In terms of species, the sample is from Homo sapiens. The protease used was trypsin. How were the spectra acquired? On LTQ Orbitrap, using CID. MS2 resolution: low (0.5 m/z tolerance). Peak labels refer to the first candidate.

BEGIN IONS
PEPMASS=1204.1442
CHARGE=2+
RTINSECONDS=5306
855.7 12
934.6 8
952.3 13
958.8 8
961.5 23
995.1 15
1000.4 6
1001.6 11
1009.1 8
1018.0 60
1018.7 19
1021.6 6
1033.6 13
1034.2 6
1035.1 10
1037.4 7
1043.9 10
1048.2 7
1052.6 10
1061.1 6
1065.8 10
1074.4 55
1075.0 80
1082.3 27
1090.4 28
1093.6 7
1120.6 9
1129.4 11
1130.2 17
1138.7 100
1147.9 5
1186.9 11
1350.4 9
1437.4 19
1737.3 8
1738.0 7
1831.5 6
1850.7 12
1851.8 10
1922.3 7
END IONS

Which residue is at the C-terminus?
L/I (leucine or isoleucine).

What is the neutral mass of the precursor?
From (m/z − 1.00728) × 2 we get 2406.274 Da.

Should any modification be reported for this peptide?
No, nothing to report.

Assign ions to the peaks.
1831.5 is y(17), 1033.6 is y(19)²⁺, 1090.4 is y(20)²⁺, 1350.4 is b(12), 1437.4 is b(13), 1737.3 is b(16), 1850.7 is b(17), 961.5 is b(18)²⁺, 1018.0 is b(19)²⁺, 1075.0 is b(20)²⁺, 1138.7 is b(21)²⁺, 952.3 is y(9)-H2O or b(18)-H2O²⁺, 1851.8 is b(17)+i

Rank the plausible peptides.
DIIPHPSYLQEGSQGDIALLQL
Assignment confidence: secure, 99%

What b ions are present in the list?
b12, b13, b16, b17, b18, b19, b20 and b21.

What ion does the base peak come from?
The signal at m/z 1138.7 is annotated b(21)²⁺: the first 21 residues (DIIPHPSYLQEGSQGDIALLQ), charge 2+.

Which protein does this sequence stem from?
Prostasin (PRSS8, Q16651), residues 119 to 140.

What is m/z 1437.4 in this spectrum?
The m/z 1437.4 peak is b(13), meaning the first 13 residues (DIIPHPSYLQEGS), charge 1+.